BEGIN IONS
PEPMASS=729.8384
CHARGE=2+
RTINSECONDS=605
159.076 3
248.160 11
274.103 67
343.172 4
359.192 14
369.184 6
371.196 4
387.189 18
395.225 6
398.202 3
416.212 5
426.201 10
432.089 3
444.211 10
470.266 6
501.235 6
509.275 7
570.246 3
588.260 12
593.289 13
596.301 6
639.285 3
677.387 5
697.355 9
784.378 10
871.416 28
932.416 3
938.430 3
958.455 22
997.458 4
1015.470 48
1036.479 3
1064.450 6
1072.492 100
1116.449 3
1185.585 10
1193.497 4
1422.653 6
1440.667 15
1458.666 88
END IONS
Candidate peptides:
- TGDLGGSSSTSNFTK	near certain, 99%
PTMs: none
Molecular formula: C59H95N17O26
Monoisotopic mass: 1457.6634 Da
Precursor error: -0.8 ppm
Intensity explained: 89%
Backbone bonds with an ion: 12 of 14
Stretches of unproven order: T1-G2, T14-K15
Annotated peaks: 159.076: b2; 248.160: y2; 274.103: b3; 359.192: a4; 369.184: b4-H2O; 387.189: b4; 395.225: y3; 416.212: a5; 426.201: b5-H2O; 444.211: b5; 501.235: b6; 509.275: y4; 570.246: b7-H2O; 588.260: b7; 593.289: y12^2; 596.301: y5; 697.355: y6; 784.378: y7; 871.416: y8; 958.455: y9; 997.458: y10-H2O; 1015.470: y10; 1064.450: b12; 1072.492: y11; 1185.585: y12; 1193.497: b13-H2O; 1458.666: parent

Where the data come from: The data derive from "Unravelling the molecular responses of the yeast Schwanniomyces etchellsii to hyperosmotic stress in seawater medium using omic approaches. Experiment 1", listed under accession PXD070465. Schwanniomyces etchellsii was grown in freshwater-based (YPD) or seawater-based (SW-YPD) medium and sampled at different growth stages. Proteomes were compared to find molecular features behind its halotolerance. Protein digestion was performed with trypsin. The data come from TripleTOF 6600+.